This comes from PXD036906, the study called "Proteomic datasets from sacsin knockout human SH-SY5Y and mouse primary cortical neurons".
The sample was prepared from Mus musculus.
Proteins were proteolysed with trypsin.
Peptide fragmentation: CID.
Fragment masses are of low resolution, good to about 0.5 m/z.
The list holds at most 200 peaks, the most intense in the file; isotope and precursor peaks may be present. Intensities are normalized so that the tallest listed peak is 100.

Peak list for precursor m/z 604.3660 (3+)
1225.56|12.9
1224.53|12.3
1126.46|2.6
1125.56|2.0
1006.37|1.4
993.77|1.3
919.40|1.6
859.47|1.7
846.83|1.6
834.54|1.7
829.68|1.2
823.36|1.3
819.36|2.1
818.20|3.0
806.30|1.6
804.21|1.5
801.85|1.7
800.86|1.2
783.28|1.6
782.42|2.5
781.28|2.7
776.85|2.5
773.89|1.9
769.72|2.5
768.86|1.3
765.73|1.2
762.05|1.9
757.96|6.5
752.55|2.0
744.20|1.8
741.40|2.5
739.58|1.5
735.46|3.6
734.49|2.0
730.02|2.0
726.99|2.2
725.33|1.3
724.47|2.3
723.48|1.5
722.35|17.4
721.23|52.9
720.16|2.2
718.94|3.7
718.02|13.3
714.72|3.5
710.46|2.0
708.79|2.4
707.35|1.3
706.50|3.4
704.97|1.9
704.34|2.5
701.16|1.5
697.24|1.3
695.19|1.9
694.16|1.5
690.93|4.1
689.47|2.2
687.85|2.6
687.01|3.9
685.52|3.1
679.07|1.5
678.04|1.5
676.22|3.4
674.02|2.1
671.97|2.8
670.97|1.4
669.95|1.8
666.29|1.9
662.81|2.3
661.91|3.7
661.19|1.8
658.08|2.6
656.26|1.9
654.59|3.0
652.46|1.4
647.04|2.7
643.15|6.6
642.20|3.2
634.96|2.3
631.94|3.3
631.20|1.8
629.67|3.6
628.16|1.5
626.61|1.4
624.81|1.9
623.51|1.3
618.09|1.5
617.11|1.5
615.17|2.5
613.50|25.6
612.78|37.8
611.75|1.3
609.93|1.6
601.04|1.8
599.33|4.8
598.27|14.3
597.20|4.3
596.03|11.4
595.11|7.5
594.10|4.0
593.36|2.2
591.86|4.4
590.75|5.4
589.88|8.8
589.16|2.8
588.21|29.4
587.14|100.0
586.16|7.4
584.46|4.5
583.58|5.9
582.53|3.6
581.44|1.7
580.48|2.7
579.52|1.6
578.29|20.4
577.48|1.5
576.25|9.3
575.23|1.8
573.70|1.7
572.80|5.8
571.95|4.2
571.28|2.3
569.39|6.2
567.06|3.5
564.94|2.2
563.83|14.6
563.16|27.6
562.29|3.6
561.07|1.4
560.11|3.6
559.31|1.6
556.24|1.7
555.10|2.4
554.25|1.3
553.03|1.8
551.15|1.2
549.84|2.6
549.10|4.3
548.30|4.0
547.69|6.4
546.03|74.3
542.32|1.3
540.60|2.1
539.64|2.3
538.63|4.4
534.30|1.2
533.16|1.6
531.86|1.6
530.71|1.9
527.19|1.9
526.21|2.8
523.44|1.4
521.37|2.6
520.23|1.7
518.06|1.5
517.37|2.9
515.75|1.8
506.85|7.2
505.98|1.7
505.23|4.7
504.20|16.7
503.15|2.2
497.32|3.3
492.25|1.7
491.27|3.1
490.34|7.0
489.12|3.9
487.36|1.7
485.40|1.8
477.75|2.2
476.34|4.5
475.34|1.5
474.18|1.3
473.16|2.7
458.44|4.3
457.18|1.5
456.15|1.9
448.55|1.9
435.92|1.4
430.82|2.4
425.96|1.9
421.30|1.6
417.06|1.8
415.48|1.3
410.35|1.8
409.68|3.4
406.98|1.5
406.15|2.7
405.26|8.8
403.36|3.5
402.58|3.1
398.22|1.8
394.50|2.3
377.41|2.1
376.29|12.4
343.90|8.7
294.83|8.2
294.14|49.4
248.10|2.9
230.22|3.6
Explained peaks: 376.29: y1 +K[TMT6plex], 587.14: y3 +PN, 294.14: y3(2+), 546.03: y8(2+), 721.23: b4, 563.16: b8(2+), 1224.53: b9 +V, 612.78: b9(2+), 718.02: b11(2+) +PN, 343.90: b1 or y4(2+), 598.27: prec-H2O(3+), 377.41: y1+i, 588.21: y3+i, 722.35: b4+i
Top hit: [TMT6plex]-NTYLPPPLVPNK[TMT6plex]
Estimated probability: 99%
Molecular formula: C80[13C]8H141N17[15N]2O21
Error: +0.2 ppm
Explained intensity: 43%
Bond coverage: 4 of 11
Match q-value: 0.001
From protein: Pogo transposable element with ZNF domain (Pogz, Q8BZH4)
Location: 868-879
Organism: Mus musculus
Neutral mass: 1810.076 Da
Stretches of unproven order: N1-L4, P5-L8, P10-N11